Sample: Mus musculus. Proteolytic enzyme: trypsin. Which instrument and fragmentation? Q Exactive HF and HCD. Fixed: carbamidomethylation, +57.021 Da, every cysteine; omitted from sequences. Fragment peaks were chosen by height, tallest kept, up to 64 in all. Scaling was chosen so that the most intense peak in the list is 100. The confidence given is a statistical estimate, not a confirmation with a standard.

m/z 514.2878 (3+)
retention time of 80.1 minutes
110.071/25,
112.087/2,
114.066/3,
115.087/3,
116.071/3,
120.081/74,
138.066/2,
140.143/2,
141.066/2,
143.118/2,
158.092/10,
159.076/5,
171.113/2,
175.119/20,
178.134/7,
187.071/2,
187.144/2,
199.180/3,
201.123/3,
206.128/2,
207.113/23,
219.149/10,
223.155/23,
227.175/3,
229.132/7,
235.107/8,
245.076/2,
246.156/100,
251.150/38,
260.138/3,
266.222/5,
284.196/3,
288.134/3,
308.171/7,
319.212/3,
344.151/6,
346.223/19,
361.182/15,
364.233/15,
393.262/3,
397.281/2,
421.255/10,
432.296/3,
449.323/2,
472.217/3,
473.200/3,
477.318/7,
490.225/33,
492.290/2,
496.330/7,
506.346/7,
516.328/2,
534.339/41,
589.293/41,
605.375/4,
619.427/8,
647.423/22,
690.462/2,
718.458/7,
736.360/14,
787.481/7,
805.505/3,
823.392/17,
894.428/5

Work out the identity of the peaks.
mz,ion
175.12,y1+
246.16,y2+
361.18,y3+
490.23,y4+
589.29,y5+
736.36,y6+
823.39,y7+
894.43,y8+
251.15,b2+
364.23,b3+
477.32,b4+
534.34,b5+
647.42,b6+
718.46,b7+
158.09,y1-NH3+
229.13,y2-NH3+
472.22,y4-H2O+
473.20,y4-NH3+
346.22,b3-H2O+
516.33,b5-H2O+
787.48,b8-H2O+
223.16,a2+
449.32,a4+
506.35,a5+
619.43,a6+
690.46,a7+
141.07,int(AS-H2O)
143.12,int(LG-CO)
159.08,int(AS)
171.11,int(LG)
187.07,int(DA)
199.18,int(LL-CO)
207.11,int(SF-CO)
227.18,int(LL)
235.11,int(SF)
245.08,int(ED)
284.20,int(LLG)
397.28,int(LLLG)
110.07,immonium H
112.09,immonium R-NH3
120.08,immonium F

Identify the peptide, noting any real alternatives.
HLLLGLASFVEDAR (confidence 99%)

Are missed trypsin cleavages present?
No missed cleavages.

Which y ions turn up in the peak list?
y1, y2, y3, y4, y5, y6, y7 and y8.

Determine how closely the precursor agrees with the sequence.
Calculated m/z: 514.2876; error: +0.4 ppm.

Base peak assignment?
The ion observed at m/z 246.156 is y2+. It represents the last 2 residues (AR), charge 1+.